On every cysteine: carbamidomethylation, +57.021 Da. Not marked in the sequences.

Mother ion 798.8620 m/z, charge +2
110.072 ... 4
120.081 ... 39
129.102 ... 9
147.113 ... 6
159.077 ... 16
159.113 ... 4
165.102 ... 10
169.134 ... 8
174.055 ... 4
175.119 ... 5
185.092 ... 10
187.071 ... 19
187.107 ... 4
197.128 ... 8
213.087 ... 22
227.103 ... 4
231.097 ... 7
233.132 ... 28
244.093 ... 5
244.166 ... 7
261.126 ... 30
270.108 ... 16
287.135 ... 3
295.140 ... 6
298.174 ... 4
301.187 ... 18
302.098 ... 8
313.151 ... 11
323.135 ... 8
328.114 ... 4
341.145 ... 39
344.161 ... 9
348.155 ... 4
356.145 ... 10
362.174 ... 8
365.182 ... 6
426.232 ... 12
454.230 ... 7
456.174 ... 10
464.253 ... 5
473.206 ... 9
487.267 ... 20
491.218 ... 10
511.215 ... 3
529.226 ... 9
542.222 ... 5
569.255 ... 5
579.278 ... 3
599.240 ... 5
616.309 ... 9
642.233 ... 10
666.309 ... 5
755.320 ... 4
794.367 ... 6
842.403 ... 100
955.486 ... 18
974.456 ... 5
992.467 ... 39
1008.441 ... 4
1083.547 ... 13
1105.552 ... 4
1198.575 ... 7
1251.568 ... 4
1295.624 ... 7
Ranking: {"DADPDGAIPEEWGPK": 0.99}
Modified residues: none; Elemental formula: C70H101N17O26; Precursor mass error: -0.6 ppm; Backbone bonds with an ion: 11 of 14; Taxon: Spodoptera frugiperda; Precursor neutral mass: 1595.709 Da; Residues the ladder does not order: D1-A2, G6-A7, P9-E10
Ions assigned:
129.102,y1-18
147.113,y1
159.077,a2
187.071,b2
244.093,internal DGA
244.166,y2
270.108,internal PDG
301.187,y3
302.098,b3
328.114,internal DPD
341.145,internal PDGA
356.145,internal PEE
454.230,internal PDGAI
487.267,y4
542.222,internal PEEW
616.309,y5
642.233,b7
755.320,b8
842.403,y7
955.486,y8
1083.547,y10
1198.575,y11
1295.624,y12

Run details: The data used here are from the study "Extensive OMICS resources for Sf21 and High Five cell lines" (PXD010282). Species listed for the study: Spodoptera frugiperda and Trichoplusia ni. Recorded for this sample: strain: Sf21; material: cells; extract: tryptic peptides, high pH reversed-phase prefractionated; method: MaxQuant Andromeda peak list, HCD FTMS. The digestion used trypsin. Where isotope peaks gave a fragment's charge, it was converted to its singly charged m/z.